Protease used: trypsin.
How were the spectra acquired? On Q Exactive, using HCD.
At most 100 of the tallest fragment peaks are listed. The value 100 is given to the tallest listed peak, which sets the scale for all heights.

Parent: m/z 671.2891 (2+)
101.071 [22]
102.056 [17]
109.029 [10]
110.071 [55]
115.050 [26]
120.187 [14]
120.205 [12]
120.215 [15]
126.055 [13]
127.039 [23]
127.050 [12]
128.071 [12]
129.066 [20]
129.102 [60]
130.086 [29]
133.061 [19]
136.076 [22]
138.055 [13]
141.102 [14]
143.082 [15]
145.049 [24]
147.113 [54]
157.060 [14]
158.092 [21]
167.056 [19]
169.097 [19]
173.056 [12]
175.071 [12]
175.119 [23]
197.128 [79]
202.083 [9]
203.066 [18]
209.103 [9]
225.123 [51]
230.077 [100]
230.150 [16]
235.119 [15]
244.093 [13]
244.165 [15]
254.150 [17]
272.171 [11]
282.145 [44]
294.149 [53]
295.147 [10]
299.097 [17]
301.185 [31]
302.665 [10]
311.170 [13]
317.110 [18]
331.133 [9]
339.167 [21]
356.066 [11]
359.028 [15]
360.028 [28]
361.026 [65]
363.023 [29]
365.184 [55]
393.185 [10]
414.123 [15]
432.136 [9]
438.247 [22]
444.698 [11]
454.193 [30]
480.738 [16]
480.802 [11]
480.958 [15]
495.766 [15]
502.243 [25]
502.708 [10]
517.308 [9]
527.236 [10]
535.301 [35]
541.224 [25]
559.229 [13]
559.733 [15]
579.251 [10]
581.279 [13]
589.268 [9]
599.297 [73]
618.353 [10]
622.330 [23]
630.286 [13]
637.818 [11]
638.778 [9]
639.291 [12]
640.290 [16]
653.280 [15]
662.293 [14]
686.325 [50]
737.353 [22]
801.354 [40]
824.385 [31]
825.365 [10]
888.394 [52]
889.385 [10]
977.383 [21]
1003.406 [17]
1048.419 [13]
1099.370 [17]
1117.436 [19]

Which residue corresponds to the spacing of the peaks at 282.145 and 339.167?
Between the peaks lies a gap of 57.022, matching glycine (G), for which the residue mass is 57.021.

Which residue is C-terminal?
K = lysine.

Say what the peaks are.
147.113 (y1); 294.149 (y2); 365.184 (y3); 502.243 (y4); 599.297 (y5); 686.325 (y6); 801.354 (y7); 888.394 (y8); 444.698 (y8^2+); 1003.406 (y9); 1117.436 (y11); 559.229 (y11^2+); 225.123 (b2); 282.145 (b3); 339.167 (b4); 454.193 (b5); 541.224 (b6); 977.383 (b10); 1048.419 (b11); 129.102 (y1-H2O); 130.086 (y1-NH3); 230.150 (y2-CH4SO); 301.185 (y3-CH4SO); 438.247 (y4-CH4SO); 535.301 (y5-CH4SO); 622.330 (y6-CH4SO); 737.353 (y7-CH4SO); 824.385 (y8-CH4SO); 527.236 (y11-CH4SO^2+); 197.128 (a2); 254.150 (a3); 311.170 (a4); 639.291 (p-CH4SO^2+); 662.293 (p-H2O^2+); 230.077 (internal GGD); 317.110 (internal GGDS); 393.185 (internal SPHA); 101.071 (Imm-Q); 110.071 (Imm-H); 559.733 (y11^2+ 13C)

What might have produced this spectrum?
(pyro)-QIGGDSDSPHAM(ox)K
Chance of being right: 0.99
Other contenders: none found

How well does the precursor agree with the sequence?
The theoretical value, m/z 671.2906, yields a relative error of -2.3 ppm.

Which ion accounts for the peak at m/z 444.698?
m/z 444.698 is due to y8^2+, that is, the last 8 residues (SDSPHAMK), charge 2+.